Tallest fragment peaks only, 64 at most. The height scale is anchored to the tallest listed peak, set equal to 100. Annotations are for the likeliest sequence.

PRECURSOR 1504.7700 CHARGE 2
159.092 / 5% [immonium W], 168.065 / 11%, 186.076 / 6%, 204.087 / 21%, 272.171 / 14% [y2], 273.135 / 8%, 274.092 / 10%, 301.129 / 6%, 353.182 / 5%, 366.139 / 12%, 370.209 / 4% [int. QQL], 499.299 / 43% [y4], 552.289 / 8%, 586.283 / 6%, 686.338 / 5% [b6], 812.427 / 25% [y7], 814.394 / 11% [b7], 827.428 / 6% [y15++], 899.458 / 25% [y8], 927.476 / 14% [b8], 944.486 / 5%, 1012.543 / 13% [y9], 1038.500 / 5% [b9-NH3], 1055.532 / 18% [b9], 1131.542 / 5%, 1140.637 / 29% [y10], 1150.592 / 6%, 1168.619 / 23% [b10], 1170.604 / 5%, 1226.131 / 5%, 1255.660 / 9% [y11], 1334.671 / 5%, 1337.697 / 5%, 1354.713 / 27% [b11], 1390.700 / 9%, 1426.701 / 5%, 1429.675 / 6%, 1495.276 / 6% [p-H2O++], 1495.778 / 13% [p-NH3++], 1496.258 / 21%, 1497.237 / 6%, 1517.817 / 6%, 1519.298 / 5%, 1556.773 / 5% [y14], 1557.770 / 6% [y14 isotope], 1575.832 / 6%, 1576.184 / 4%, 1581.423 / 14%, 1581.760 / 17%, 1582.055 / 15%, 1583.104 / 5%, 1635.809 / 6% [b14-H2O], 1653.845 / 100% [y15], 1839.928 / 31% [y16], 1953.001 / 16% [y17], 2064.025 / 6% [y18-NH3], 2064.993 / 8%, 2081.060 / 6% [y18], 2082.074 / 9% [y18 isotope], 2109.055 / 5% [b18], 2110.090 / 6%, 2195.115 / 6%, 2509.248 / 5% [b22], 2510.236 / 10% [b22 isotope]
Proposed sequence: VELSEQQLQLWPSDVDKLSPTDNLPR at M+1
Assignment confidence: 0.90
Matched intensity: 65%
Backbone bonds with an ion: 14 of 25
Measured neutral mass: 3007.525 Da (M+1 peak)

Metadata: This one is from Homo sapiens. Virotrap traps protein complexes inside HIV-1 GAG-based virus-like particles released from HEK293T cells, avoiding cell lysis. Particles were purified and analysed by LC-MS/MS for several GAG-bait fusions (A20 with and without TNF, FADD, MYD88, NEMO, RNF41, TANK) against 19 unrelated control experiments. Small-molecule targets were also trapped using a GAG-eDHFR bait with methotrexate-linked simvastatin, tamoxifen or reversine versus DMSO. Conditions of this sample: strain: HEK293T; material: virus-like particles; genotype: GAG-unrelated bait (control). Proteins were cut into peptides with trypsin. Peptides were fragmented with HCD.